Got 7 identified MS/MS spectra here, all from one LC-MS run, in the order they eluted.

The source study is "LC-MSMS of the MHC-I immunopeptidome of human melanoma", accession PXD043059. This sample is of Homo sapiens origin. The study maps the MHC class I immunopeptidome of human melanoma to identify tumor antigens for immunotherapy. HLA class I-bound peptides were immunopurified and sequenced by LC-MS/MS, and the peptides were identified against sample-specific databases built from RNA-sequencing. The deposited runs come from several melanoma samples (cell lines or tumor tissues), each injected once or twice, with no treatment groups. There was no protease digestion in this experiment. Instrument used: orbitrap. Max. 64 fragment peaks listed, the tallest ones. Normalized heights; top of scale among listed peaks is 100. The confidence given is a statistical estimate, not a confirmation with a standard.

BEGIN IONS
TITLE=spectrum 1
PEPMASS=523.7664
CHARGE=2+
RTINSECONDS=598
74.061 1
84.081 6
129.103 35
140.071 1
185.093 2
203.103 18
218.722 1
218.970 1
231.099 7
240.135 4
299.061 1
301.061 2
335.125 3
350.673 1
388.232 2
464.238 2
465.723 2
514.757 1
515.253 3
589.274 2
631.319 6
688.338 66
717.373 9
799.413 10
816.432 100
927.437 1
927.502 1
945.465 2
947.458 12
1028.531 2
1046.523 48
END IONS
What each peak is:
- y3 +RNV, 388.232
- y5 +NE, 631.319
- y6 +G, 688.338
- y7 +K, 816.432
- y8 +E, 945.465
- b2 +TE, 231.099
- y7-NH3, 799.413
- y8-H2O^2+, 464.238
- a1, 74.061
- a2, 203.103
- parent-H2O^2+, 514.757
- parent-NH3^2+, 515.253
- parent, 1046.523
- K-NH3 immonium, 84.081
Peptide call: TEKGNERNV
How sure: secure, 99%
Precursor error: +2.9 ppm
From protein: Cilia- and flagella-associated protein 97 (CFAP97, Q9P2B7)
Precursor neutral mass: 1045.518 Da

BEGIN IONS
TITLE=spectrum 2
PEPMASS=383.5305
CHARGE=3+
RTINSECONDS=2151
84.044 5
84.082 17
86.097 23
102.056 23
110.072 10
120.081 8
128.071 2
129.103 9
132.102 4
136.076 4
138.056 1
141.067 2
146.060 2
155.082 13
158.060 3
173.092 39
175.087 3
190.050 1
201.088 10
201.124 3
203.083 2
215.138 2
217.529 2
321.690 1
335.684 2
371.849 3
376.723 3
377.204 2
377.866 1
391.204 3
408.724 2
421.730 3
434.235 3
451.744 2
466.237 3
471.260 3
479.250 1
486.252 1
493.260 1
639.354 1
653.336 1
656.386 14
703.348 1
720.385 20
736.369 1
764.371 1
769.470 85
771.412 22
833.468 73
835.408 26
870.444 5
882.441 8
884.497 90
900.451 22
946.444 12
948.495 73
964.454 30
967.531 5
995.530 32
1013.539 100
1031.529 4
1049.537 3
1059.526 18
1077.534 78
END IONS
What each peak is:
- y1 +I, 132.102
- y5, 720.385
- y6 +L, 833.468
- y7 +D, 948.495
- y8 +E, 1077.534
- b2 +AE, 201.088
- b7, 870.444
- y2-CH4SO, 215.138
- y5-CH4SO, 656.386
- y6-CH4SO, 769.470
- y6-NH3^2+, 408.724
- y7-CH4SO, 884.497
- y7-NH3^2+, 466.237
- y8-CH4SO, 1013.539
- y8-H2O, 1059.526
- a2, 173.092
- E-H2O immonium, 84.044
- L/I immonium, 86.097
- E immonium, 102.056
Peptide call: AEDLRREM(ox)I
How sure: secure, 99%
Precursor error: +3.6 ppm
From protein: Transcription factor AP-4 (TFAP4, Q01664)
Precursor neutral mass: 1147.570 Da

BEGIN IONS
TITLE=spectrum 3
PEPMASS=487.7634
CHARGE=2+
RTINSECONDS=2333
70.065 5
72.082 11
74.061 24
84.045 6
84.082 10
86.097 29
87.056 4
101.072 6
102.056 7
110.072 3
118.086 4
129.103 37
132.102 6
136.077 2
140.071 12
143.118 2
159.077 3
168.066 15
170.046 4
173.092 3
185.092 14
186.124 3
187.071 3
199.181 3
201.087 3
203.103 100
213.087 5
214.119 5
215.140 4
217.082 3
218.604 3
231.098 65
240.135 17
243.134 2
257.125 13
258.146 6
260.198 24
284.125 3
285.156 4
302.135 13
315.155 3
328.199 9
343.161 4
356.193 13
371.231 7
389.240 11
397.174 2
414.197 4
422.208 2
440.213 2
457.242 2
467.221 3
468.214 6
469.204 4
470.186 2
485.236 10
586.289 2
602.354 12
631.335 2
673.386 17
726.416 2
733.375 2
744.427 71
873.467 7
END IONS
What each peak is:
- y1 +I, 132.102
- y2 +K, 260.198
- y3 +E, 389.240
- y5 +NV, 602.354
- y6 +A, 673.386
- y7 +A, 744.427
- y8 +E, 873.467
- b2 +TE, 231.098
- b3 +A, 302.135
- b6 +ANV, 586.289
- y3-H2O, 371.231
- y7-H2O, 726.416
- b2-H2O, 213.087
- b3-H2O, 284.125
- b5-H2O, 469.204
- b5-NH3, 470.186
- a1, 74.061
- a2, 203.103
- int EA-CO, 173.092
- int NV-CO, 186.124
- int EA, 201.087
- int NV, 214.119
- int EK-H2O, 240.135
- int AAN, 257.125
- int EK, 258.146
- int ANV, 285.156
- int NVE, 343.161
- int AANV, 356.193
- int ANVE, 414.197
- V immonium, 72.082
- E-H2O immonium, 84.045
- K-NH3 immonium, 84.082
- L/I immonium, 86.097
- N immonium, 87.056
- E immonium, 102.056
Peptide call: TEAANVEKI
How sure: secure, 99%
Precursor error: +4.3 ppm
From protein: Regulator of nonsense transcripts 1 (UPF1, Q92900)
Precursor neutral mass: 973.512 Da

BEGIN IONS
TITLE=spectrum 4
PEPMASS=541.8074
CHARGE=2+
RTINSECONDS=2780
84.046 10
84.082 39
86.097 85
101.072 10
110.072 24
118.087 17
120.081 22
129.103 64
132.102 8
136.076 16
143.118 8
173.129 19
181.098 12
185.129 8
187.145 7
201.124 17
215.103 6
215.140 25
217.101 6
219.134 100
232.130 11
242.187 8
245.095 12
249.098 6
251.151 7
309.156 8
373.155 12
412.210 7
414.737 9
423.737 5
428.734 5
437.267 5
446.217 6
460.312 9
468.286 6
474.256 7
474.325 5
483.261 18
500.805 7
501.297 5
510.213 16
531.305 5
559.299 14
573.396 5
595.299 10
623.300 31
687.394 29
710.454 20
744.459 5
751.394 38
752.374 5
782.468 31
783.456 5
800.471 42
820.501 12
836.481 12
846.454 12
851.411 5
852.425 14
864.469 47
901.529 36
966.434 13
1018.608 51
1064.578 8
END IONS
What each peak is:
- y1 +V, 118.087
- y2 +T, 219.134
- y4 +KI, 460.312
- y5 +I, 573.396
- y6 +H, 710.454
- y8^2+ +PQ, 468.286
- b2 +M(ox)P, 245.095
- b3 +Q, 373.155
- b4 +H, 510.213
- b5 +I, 623.300
- b6 +K, 751.394
- b7 +I, 864.469
- b8^2+ +T, 483.261
- y2-H2O, 201.124
- y7-H2O, 820.501
- b2-CH4SO, 181.098
- b3-CH4SO, 309.156
- b4-CH4SO, 446.217
- b5-CH4SO, 559.299
- b6-CH4SO, 687.394
- b7-H2O, 846.454
- b7-H2O^2+, 423.737
- b8-CH4SO, 901.529
- b8-H2O^2+, 474.256
- a2, 217.101
- a5, 595.299
- a7, 836.481
- int IT-CO, 187.145
- int IT, 215.140
- int IK, 242.187
- int HI, 251.151
- Q-NH3 immonium, 84.046
- K-NH3 immonium, 84.082
- L/I immonium, 86.097
- Q immonium, 101.072
- H immonium, 110.072
Peptide call: M(ox)PQHIKITV
How sure: secure, 99%
Precursor error: +4.5 ppm
From protein: E3 ubiquitin-protein ligase Itchy homolog (ITCH, Q96J02)
Precursor neutral mass: 1081.600 Da

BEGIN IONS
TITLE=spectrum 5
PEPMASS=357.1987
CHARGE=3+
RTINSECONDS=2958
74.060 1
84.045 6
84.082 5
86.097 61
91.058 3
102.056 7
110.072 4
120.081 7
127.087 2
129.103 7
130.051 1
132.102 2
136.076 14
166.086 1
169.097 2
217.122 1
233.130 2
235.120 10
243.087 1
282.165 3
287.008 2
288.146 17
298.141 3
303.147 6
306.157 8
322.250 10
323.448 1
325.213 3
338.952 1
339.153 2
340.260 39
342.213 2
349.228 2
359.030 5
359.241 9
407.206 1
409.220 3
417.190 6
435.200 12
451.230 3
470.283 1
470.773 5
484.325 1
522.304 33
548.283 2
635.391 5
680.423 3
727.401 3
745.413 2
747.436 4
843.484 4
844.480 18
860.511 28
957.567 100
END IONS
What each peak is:
- y1 +L, 132.102
- y3 +RA, 359.241
- y4 +Y, 522.304
- y5 +L, 635.391
- b2 +HP, 235.120
- b3 +A, 306.157
- b4 +E, 435.200
- b5 +L, 548.283
- y3-NH3, 342.213
- b3-H2O, 288.146
- b4-H2O, 417.190
- a4, 407.206
- int PAE, 298.141
- E-H2O immonium, 84.045
- L/I immonium, 86.097
- E immonium, 102.056
- H immonium, 110.072
- Y immonium, 136.076
Peptide call: HPAELYRAL
How sure: secure, 99%
Precursor error: +2.5 ppm
From protein: Protein TAMALIN (TAMALIN, Q7Z6J2)
Precursor neutral mass: 1068.574 Da

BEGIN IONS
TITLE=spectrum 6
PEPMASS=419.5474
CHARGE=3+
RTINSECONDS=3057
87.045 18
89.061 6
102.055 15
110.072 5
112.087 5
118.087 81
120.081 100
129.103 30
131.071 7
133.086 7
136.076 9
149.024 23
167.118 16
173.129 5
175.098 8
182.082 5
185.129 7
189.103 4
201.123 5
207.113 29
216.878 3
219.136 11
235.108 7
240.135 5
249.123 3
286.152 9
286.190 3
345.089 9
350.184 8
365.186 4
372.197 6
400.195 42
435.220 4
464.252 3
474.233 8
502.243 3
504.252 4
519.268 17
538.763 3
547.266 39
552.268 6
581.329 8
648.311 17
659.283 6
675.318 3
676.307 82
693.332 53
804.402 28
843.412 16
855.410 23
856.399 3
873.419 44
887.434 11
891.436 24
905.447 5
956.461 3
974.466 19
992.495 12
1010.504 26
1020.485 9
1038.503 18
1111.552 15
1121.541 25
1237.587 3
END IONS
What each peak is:
- y1 +V, 118.087
- y2 +T, 219.136
- y5 +KSF, 581.329
- b2 +RE, 286.152
- b3 +N, 400.195
- b4 +F, 547.266
- b5 +E, 676.307
- b6 +K, 804.402
- b7 +S, 891.436
- b8 +F, 1038.503
- y2-H2O, 201.123
- y4-H2O, 435.220
- b5-NH3, 659.283
- b7-H2O, 873.419
- b8-H2O, 1020.485
- b9-H2O, 1121.541
- a3, 372.197
- a4, 519.268
- a5, 648.311
- a8, 1010.504
- int SF-CO, 207.113
- int SF, 235.108
- int FT, 249.123
- int KSFT, 464.252
- E immonium, 102.055
- R-NH3 immonium, 112.087
- F immonium, 120.081
Peptide call: RENFEKSFTV
How sure: secure, 99%
Precursor error: +0.5 ppm
From protein: Endoribonuclease LACTB2 (LACTB2, Q53H82)
Precursor neutral mass: 1255.620 Da

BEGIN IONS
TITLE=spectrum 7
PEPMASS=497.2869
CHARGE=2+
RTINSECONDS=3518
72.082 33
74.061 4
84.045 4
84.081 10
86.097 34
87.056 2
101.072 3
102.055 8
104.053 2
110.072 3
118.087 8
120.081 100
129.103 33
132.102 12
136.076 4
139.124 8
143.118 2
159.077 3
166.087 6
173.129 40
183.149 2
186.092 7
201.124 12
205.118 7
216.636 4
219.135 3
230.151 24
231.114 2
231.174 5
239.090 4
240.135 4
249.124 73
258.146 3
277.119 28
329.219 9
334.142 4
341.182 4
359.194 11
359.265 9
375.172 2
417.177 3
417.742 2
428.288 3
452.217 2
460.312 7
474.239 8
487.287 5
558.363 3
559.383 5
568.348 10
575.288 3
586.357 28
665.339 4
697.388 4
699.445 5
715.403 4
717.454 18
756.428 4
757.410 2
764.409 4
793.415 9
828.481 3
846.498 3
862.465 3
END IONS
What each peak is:
- y1 +I, 132.102
- y2 +V, 231.174
- y3 +K, 359.265
- y4 +T, 460.312
- y5 +V, 559.383
- y7 +GT, 717.454
- y8 +E, 846.498
- b2 +FE, 277.119
- b3 +G, 334.142
- b8, 862.465
- y7-H2O, 699.445
- y8-H2O, 828.481
- b4-H2O, 417.177
- a2, 249.124
- int GT, 159.077
- int TV-CO, 173.129
- int TV, 201.124
- int TK, 230.151
- int GTV-H2O, 240.135
- int GTV, 258.146
- int VTK, 329.219
- int GTVT, 359.194
- int VTKV, 428.288
- V immonium, 72.082
- T immonium, 74.061
- E-H2O immonium, 84.045
- K-NH3 immonium, 84.081
- L/I immonium, 86.097
- E immonium, 102.055
- F immonium, 120.081
Peptide call: FEGTVTKVI
How sure: secure, 99%
Precursor error: +5.0 ppm
From protein: Cold shock domain-containing protein E1 (CSDE1, O75534)
Precursor neutral mass: 992.559 Da